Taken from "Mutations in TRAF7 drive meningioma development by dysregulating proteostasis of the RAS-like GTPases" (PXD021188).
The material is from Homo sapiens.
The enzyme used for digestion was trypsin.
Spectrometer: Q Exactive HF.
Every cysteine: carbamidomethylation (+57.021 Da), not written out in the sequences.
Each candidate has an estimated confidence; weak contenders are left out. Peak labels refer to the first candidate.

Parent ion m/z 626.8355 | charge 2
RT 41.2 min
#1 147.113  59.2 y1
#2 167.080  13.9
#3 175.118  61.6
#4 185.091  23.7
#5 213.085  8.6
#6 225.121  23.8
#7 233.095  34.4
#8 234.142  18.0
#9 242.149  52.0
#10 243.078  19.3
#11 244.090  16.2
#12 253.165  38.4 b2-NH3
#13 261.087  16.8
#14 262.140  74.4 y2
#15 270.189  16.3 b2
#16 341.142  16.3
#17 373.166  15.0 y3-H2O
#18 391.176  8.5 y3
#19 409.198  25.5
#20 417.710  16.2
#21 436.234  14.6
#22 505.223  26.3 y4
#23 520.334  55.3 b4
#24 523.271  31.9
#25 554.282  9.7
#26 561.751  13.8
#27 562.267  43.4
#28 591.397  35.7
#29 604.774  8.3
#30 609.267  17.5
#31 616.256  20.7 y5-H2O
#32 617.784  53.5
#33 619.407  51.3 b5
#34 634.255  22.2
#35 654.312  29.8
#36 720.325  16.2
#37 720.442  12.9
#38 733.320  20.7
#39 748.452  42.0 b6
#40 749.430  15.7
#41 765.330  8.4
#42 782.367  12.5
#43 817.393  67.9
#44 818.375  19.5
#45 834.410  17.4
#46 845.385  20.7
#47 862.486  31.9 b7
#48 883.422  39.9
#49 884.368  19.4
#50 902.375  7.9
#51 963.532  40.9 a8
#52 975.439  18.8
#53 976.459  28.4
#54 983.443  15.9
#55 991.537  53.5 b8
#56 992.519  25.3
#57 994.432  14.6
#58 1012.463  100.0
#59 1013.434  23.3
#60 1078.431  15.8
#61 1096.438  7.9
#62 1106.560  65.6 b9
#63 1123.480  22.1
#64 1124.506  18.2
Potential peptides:
1. IRLHVENEDK, probability 0.99
Precursor error: -0.6 ppm
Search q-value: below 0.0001
Protein: Coatomer subunit delta (ARCN1, P48444)
Protein's organism: Homo sapiens
Precursor neutral mass: 1251.656 Da